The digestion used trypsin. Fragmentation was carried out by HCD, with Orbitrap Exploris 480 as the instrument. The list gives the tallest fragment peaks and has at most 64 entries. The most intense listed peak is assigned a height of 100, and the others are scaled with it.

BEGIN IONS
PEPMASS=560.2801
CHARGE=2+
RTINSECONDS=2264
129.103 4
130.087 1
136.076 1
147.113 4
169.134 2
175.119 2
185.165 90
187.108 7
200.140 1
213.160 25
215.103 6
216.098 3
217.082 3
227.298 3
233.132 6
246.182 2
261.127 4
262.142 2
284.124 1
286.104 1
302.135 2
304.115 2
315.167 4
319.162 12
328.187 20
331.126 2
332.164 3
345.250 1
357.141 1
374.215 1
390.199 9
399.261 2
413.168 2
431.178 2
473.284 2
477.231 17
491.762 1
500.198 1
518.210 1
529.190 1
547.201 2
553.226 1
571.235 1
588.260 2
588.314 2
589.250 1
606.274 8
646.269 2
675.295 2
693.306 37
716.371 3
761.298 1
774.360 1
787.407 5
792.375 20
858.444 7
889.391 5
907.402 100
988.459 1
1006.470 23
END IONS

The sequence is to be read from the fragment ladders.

The precursor m/z of 560.2801 at charge 2+ translates to a neutral mass of 1118.546 Da.

y fragments, read from the C-terminus, starting with one water and one proton (19.018):
y1 147.113: +128.095 = K
y2 262.142: +115.029 = D
y3 319.162: +57.020 = G
y4 390.199: +71.037 = A
y5 477.231: +87.032 = S
y6 606.274: +129.043 = E
y7 693.306: +87.032 = S
y8 792.375: +99.069 = V
y9 907.402: +115.027 = D
y10 1006.470: +99.068 = V
The whole peptide (MH+) lies 113.08 above the last y ion, matching L/I

b ladder, read from the N-terminal end, beginning with a proton (1.007):
b2 213.160: +212.153 = perhaps L/I + V (order unknown)
b3 328.187: +115.027 = D

This spectrum was matched to IVDVSESAGDK, which has a computed mass of 1118.546 Da. Telling L from I takes more than these masses.

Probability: 99%
Peak assignments: 907.402 [y9] | 185.165 [a2] | 693.306 [y7] | 213.160 [b2] | 1006.470 [y10] | 792.375 [y8] | 328.187 [b3] | 477.231 [y5] | 319.162 [y3] | 390.199 [y4] | 606.274 [y6] | 187.108 [internal VS] | 215.103 [internal VD] | 889.391 [y9-H2O] | 129.103 [y1-H2O] | 147.113 [y1] | 216.098 [internal SAG] | 217.082 [internal SE] | 262.142 [y2] | 331.126 [internal SAGD] | 304.115 [internal SES] | 675.295 [y7-H2O] | 431.178 [internal DVSE] | 302.135 [y3-NH3] | 588.260 [y6-H2O] | 589.250 [y6-NH3] | 774.360 [y8-H2O] | 130.087 [y1-NH3] | 988.459 [y10-H2O] | 286.104 [internal SES-H2O]